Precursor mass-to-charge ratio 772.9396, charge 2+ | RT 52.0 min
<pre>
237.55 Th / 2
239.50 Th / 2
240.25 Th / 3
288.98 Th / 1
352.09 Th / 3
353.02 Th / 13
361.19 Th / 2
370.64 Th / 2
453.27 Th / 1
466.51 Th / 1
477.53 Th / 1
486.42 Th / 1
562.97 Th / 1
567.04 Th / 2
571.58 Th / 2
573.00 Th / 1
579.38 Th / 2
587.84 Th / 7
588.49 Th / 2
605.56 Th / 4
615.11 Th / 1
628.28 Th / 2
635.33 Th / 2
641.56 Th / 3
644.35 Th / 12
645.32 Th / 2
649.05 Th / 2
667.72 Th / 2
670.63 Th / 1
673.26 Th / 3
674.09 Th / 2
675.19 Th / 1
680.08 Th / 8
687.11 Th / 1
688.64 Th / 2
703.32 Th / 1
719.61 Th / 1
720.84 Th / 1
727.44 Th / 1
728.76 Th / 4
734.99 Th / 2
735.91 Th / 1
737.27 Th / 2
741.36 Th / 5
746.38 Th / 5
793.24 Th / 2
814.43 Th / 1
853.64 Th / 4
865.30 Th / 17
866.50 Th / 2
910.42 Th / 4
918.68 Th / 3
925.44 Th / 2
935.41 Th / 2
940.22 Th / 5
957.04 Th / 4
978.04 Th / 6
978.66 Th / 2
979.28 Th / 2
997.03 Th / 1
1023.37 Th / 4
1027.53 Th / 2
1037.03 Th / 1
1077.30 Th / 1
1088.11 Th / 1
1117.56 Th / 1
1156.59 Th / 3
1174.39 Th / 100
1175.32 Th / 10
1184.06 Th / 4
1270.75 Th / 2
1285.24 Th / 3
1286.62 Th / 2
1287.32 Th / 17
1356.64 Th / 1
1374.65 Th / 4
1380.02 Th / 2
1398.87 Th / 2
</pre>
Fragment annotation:
- 865.30: y(7)
- 978.04: y(8) +I
- 1174.39: y(10) +PV
- 1287.32: y(11) +L
- 644.35: y(11)^2
- 1374.65: y(12) +S
- 680.08: b(6)
- 793.24: b(7) +L
- 940.22: b(8) +M[Oxidation]
- 1285.24: b(11) +DET
- 353.02: b(3)-18
- 866.50: y(7) isotope
- 1175.32: y(10) isotope
Matches:
  [Carbamidomethyl]-ISLPVILM[Oxidation]DETLK	85%
Modified residues: carbamidomethylation on the N-terminus and oxidation on M8
Chemical formula: C69H121N15O22S
Monoisotopic mass: 1543.8531 Da
Precursor error: +7.4 ppm
Intensity explained: 59%
Protein's organism: Mus musculus

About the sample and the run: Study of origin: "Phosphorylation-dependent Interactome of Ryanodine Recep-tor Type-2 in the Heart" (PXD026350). The sample was prepared from Mus musculus. Digestion of the proteins employed trypsin. Fragmentation was carried out by CID, with LTQ Orbitrap Discovery as the instrument. Fragments were measured at unit resolution, so match them within 0.5 m/z.